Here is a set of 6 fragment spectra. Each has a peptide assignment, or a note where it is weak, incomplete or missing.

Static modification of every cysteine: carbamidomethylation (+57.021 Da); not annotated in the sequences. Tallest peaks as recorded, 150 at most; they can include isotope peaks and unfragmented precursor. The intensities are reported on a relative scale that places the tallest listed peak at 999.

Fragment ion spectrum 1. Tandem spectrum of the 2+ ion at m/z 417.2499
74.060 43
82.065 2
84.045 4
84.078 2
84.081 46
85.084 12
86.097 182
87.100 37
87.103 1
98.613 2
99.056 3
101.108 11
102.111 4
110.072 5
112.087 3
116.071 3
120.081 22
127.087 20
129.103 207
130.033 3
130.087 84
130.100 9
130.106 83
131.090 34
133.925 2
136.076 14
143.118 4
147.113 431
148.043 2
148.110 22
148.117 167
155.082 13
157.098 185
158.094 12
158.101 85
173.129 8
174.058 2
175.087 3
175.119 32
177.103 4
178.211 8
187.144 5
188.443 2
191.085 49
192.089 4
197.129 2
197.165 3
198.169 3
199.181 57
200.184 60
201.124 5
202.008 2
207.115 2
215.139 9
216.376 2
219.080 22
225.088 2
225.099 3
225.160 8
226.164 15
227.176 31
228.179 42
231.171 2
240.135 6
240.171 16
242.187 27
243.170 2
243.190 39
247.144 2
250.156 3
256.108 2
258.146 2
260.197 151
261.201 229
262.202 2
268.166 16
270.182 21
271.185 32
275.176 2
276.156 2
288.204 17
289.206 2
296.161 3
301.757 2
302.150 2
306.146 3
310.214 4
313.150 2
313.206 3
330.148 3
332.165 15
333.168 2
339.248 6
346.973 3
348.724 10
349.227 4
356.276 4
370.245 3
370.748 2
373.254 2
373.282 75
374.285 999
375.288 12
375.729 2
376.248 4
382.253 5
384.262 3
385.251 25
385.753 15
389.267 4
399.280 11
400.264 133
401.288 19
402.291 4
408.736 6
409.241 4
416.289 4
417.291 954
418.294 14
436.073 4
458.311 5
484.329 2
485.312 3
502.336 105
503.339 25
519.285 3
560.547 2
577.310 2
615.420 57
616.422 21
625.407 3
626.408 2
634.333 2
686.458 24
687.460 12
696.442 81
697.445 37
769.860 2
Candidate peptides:
1. M(ox)ALKNIK, almost certain, 99%
Share of listed intensity explained: 29% | Measured neutral mass: 832.485 Da
Labelled peaks: [(84.08, "imm K-NH3"), (86.10, "imm L/I"), (87.10, "imm L/I iso1"), (101.11, "imm K"), (129.10, "y1-H2O+"), (130.09, "y1-NH3+"), (147.11, "y1+"), (155.08, "b2-CH4SO+"), (191.09, "a2+"), (192.09, "a2+ iso1"), (219.08, "b2+"), (242.19, "y2-H2O+"), (243.17, "y2-NH3+"), (260.20, "y2+"), (268.17, "b3-CH4SO+"), (332.17, "b3+"), (333.17, "b3+ iso1"), (385.25, "parent-CH4SO++"), (385.75, "parent-CH4SO++ iso1"), (408.74, "parent-NH3++"), (409.24, "parent-NH3++ iso1"), (484.33, "y4-H2O+"), (485.31, "y4-NH3+"), (502.34, "y4+"), (503.34, "y4+ iso1"), (615.42, "y5+"), (616.42, "y5+ iso1"), (686.46, "y6+"), (687.46, "y6+ iso1")]

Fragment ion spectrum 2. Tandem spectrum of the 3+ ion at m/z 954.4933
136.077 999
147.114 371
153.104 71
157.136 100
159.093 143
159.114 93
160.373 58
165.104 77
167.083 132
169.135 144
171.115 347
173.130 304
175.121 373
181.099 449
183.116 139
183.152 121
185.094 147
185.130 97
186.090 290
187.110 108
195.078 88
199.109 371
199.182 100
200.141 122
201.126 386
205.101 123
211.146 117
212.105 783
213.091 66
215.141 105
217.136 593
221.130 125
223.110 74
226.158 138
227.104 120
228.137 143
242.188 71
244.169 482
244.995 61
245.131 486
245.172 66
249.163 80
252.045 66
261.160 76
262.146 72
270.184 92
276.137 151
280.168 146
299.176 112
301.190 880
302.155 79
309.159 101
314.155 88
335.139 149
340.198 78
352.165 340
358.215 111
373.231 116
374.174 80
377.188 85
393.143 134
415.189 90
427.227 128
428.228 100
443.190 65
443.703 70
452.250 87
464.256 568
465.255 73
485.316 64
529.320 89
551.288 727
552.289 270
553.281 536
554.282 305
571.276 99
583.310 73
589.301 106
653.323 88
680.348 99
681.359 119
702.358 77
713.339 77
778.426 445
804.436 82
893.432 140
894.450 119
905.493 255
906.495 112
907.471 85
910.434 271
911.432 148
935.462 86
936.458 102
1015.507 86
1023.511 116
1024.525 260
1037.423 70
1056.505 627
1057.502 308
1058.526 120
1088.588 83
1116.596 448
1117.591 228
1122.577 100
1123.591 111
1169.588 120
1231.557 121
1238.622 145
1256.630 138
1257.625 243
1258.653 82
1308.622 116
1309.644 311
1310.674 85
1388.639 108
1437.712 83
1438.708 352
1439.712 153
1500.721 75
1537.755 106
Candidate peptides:
1. KIGMVFQTPNPFLMSIYDNISYGPK picked at isotope +1, highly likely, 90%
Share of listed intensity explained: 39% | Measured neutral mass: 2860.458 Da (M+1 peak)
Labelled peaks: [(136.08, "imm Y"), (147.11, "y1+"), (226.16, "y2-H2O+"), (242.19, "b2+"), (244.17, "y2+"), (245.17, "y2+ iso1"), (301.19, "y3+"), (302.16, "int. IGM"), (309.16, "int. PNP"), (358.22, "int. PFL"), (377.19, "int. FQT"), (393.14, "int. YDN"), (464.26, "y4+"), (465.26, "y4+ iso1"), (529.32, "b5+"), (551.29, "y5+"), (552.29, "y5+ iso1"), (778.43, "y7+"), (804.44, "b7+"), (893.43, "y8+"), (894.45, "b16-NH3++"), (905.49, "b8+"), (906.50, "b8+ iso1"), (1056.51, "y9+"), (1057.50, "y9+ iso1"), (1088.59, "a10+"), (1116.60, "b10+"), (1117.59, "b10+ iso1"), (1169.59, "y10+"), (1238.62, "y11-H2O+"), (1256.63, "y11+"), (1257.63, "y11+ iso1"), (1500.72, "y13+")]

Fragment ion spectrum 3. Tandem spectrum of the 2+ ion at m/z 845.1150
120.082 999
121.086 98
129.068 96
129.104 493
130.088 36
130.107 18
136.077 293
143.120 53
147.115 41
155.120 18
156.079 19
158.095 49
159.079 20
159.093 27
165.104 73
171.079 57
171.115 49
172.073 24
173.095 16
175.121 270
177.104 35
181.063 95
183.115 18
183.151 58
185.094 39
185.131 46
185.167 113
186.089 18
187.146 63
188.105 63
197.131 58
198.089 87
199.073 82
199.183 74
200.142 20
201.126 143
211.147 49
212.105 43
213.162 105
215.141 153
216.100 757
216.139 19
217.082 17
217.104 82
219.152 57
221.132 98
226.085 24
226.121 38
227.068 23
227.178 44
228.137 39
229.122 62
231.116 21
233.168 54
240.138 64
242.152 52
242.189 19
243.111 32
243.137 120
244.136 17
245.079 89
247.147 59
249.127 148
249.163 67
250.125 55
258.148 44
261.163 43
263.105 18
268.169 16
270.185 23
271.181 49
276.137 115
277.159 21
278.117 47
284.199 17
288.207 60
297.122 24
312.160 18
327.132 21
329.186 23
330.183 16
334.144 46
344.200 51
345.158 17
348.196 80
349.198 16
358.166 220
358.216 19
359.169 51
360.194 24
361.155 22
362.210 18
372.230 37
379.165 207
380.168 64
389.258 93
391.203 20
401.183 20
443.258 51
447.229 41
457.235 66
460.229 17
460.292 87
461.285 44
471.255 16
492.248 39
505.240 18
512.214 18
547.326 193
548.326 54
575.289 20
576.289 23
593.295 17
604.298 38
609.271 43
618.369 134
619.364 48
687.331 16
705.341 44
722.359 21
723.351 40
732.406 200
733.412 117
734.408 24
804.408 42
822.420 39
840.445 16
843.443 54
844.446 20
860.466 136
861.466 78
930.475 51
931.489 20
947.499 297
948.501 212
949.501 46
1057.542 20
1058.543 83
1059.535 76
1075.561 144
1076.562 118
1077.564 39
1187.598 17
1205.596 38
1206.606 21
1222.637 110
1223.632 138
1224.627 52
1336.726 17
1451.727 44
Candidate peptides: no confident match
Measured neutral mass: 1688.215 Da

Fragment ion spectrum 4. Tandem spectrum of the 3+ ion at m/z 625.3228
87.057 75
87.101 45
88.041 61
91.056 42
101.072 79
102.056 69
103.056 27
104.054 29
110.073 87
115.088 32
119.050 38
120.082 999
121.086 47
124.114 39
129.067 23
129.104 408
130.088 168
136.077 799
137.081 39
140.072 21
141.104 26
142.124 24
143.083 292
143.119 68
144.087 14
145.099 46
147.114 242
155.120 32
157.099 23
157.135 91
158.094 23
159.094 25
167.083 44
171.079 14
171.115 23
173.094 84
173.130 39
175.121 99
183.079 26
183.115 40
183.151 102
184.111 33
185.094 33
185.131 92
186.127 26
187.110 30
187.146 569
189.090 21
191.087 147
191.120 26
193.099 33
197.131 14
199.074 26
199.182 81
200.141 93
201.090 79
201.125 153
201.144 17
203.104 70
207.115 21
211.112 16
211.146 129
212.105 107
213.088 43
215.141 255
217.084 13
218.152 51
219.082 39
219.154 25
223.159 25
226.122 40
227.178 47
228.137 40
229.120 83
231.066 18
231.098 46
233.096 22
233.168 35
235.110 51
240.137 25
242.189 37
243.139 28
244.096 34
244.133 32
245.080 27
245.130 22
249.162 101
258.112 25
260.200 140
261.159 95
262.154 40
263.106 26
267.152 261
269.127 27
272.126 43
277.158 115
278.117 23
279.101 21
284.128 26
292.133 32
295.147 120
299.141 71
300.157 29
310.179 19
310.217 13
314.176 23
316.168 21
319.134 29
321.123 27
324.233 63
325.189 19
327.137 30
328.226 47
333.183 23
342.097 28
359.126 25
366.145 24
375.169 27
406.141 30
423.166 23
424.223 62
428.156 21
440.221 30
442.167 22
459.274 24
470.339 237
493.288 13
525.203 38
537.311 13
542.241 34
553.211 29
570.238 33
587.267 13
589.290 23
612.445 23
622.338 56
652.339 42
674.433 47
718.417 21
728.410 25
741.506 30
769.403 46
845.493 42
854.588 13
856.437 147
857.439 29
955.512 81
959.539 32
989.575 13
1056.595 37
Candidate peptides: no reliable match
Measured neutral mass: 1872.947 Da

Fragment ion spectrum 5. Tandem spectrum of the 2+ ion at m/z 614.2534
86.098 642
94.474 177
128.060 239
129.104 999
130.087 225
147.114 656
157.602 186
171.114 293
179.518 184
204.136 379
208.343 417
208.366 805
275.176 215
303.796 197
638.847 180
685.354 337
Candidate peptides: unidentified
Measured neutral mass: 1226.492 Da

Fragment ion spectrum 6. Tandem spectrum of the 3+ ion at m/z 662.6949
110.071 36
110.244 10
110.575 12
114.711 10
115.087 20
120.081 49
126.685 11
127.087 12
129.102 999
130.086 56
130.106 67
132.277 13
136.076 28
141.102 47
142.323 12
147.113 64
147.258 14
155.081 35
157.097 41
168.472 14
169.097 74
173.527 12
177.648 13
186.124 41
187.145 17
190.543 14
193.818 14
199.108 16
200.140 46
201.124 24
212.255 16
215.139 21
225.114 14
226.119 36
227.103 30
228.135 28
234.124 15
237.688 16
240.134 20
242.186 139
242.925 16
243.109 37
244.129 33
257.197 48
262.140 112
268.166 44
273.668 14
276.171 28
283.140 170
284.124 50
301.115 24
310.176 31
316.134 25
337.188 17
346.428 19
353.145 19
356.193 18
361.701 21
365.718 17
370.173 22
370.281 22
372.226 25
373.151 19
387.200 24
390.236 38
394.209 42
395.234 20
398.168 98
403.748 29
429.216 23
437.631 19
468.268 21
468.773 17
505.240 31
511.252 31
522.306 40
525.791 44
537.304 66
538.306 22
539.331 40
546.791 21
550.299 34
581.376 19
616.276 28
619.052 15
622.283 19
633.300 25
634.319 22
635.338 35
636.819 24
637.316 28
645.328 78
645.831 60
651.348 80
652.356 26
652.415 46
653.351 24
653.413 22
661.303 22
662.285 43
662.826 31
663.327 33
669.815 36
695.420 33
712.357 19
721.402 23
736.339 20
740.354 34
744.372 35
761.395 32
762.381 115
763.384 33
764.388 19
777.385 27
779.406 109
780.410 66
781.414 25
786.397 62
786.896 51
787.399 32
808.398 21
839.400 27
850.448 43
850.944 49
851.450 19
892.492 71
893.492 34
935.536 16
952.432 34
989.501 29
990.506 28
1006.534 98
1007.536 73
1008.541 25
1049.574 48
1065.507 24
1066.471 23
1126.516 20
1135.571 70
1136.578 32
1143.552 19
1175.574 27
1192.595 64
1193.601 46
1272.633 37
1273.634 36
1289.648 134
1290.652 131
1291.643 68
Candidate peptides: unknown
Measured neutral mass: 1985.063 Da

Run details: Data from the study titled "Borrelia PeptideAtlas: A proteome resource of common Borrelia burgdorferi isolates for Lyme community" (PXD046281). The sample material stems from Borreliella burgdorferi. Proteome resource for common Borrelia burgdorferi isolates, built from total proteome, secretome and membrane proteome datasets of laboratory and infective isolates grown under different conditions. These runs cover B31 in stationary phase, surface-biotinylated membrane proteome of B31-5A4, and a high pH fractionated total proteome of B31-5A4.